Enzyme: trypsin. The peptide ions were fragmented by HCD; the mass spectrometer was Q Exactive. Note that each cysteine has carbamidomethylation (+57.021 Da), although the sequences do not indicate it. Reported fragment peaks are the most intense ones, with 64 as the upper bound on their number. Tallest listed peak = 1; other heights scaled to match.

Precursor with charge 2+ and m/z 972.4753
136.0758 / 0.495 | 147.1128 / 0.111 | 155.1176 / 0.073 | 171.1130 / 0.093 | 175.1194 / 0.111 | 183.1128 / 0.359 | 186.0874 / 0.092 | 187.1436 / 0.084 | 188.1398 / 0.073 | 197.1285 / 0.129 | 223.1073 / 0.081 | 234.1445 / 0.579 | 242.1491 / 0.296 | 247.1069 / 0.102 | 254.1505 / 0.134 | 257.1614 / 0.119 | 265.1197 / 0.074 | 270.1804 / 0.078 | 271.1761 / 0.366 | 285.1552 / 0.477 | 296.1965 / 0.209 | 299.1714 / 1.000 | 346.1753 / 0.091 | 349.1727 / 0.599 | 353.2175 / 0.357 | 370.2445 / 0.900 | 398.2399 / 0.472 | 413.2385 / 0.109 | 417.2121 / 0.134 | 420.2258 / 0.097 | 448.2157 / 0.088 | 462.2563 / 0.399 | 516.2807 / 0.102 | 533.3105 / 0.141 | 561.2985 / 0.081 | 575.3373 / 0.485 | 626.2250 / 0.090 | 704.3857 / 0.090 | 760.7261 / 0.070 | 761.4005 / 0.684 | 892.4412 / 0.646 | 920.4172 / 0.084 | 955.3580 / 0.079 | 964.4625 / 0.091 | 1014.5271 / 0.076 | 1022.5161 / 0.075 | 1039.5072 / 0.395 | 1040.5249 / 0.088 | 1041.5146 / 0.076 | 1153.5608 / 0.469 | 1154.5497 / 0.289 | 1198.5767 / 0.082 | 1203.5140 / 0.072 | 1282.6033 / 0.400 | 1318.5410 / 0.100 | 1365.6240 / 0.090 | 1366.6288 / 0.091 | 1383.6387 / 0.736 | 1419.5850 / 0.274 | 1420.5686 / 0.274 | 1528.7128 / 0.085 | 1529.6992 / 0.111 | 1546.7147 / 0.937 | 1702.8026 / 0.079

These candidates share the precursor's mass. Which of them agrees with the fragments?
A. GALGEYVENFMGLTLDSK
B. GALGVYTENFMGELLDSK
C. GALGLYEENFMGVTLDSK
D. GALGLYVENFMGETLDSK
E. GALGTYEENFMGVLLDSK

Result: B, GALGVYTENFMGELLDSK.

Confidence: confident, 99%
Explained peaks: 136.0758 = imm(Y) | 147.1128 = y1 | 171.1130 = internal LG | 234.1445 = y2 | 242.1491 = b3 | 247.1069 = internal YT-H2O | 265.1197 = internal YT | 270.1804 = internal LGV | 271.1761 = a4 | 299.1714 = b4 | 349.1727 = y3 | 370.2445 = a5 | 398.2399 = b5 | 413.2385 = internal GELL | 462.2563 = y4 | 533.3105 = a6 | 561.2985 = b6 | 575.3373 = y5 | 704.3857 = y6 | 761.4005 = y7 | 892.4412 = y8 | 1039.5072 = y9 | 1153.5608 = y10 | 1282.6033 = y11 | 1365.6240 = y12-H2O | 1366.6288 = y12-NH3 | 1383.6387 = y12 | 1528.7128 = y13-H2O | 1529.6992 = y13-NH3 | 1546.7147 = y13 | 1702.8026 = y15